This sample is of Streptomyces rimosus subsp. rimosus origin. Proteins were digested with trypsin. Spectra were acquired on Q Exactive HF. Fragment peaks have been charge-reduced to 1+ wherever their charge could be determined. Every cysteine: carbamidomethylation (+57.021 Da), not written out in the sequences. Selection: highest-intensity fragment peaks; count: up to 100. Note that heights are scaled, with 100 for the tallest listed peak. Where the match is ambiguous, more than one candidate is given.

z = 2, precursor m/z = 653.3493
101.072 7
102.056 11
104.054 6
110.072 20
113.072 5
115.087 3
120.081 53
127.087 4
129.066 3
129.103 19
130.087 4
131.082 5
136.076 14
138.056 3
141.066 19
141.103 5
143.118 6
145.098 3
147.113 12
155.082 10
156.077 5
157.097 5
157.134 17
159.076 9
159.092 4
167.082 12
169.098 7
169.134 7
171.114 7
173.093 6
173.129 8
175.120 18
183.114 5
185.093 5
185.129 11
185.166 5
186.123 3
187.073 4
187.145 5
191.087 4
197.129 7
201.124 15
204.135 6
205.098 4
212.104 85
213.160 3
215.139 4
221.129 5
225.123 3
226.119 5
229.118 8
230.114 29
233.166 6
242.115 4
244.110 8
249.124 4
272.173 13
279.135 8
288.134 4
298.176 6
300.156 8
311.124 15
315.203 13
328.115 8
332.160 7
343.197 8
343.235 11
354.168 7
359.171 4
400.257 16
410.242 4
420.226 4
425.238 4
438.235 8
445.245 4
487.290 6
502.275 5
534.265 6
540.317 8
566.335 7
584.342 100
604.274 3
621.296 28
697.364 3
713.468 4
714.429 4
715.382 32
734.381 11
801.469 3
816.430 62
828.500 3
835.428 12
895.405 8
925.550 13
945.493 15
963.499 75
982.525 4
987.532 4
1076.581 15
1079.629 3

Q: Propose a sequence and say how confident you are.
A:
1. GTALFTMPSGPVK (very high, 99%)

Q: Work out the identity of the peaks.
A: 584.342 (y6+), 212.104 (b3-H2O+), 963.499 (y9+), 816.430 (y8+), 120.081 (Imm-F), 715.382 (y7+), 230.114 (b3+), 129.103 (y1-H2O+), 141.066 (b2-H2O+), 157.134 (internal AL-CO), 400.257 (y4+), 945.493 (y9-H2O+), 1076.581 (y10+), 315.203 (a4+), 167.082 (internal PS-H2O), 147.113 (y1+), 343.235 (y3+), 185.129 (internal AL), 155.082 (internal GP), 159.076 (b2+), 438.235 (internal PSGPV), 343.197 (b4+), 566.335 (y6-H2O+), 197.129 (internal PV), 169.134 (internal PV-CO), 104.054 (Imm-M), 173.093 (internal TA), 487.290 (y5+), 221.129 (internal FT-CO), 185.093 (internal PS), 157.097 (internal PS-CO), 131.082 (a2+), 249.124 (internal FT), 242.115 (internal PSG), 130.087 (y1-NH3+), 127.087 (internal GP-CO), 145.098 (internal TA-CO)